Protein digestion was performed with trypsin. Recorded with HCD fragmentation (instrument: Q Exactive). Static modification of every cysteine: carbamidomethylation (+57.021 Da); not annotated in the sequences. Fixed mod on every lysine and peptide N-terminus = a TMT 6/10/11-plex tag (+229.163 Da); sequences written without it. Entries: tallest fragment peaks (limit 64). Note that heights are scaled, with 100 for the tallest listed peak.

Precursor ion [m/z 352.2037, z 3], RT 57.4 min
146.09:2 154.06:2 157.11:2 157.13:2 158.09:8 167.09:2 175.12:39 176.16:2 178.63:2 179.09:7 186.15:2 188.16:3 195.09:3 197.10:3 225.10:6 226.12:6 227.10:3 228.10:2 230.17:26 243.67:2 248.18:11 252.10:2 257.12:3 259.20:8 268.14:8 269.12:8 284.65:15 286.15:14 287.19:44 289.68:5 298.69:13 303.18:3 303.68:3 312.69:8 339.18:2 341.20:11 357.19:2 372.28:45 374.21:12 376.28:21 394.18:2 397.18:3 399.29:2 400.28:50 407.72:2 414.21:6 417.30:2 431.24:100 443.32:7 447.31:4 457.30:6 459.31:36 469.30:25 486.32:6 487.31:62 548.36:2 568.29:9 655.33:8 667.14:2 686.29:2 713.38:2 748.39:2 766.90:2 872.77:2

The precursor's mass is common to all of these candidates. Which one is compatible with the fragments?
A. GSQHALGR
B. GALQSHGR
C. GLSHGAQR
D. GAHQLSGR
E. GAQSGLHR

GLSHGAQR, choice C.

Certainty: confident
Annotated peaks: 175.12 is y1 | 303.18 is y2 | 374.21 is y3 | 431.24 is y4 | 568.29 is y5 | 284.65 is y5++ | 655.33 is y6 | 287.19 is b1 | 400.28 is b2 | 487.31 is b3 | 312.69 is b4++ | 341.20 is b5++ | 157.11 is y1-H2O | 158.09 is y1-NH3 | 286.15 is y2-NH3 | 357.19 is y3-NH3 | 414.21 is y4-NH3 | 469.30 is b3-H2O | 303.68 is b4-H2O++ | 259.20 is a1 | 372.28 is a2 | 459.31 is a3 | 167.09 is int. HG-CO | 195.09 is int. HG | 197.10 is int. SH-CO | 225.10 is int. SH | 257.12 is int. GAQ | 394.18 is int. HGAQ | 230.17 is cleaved tag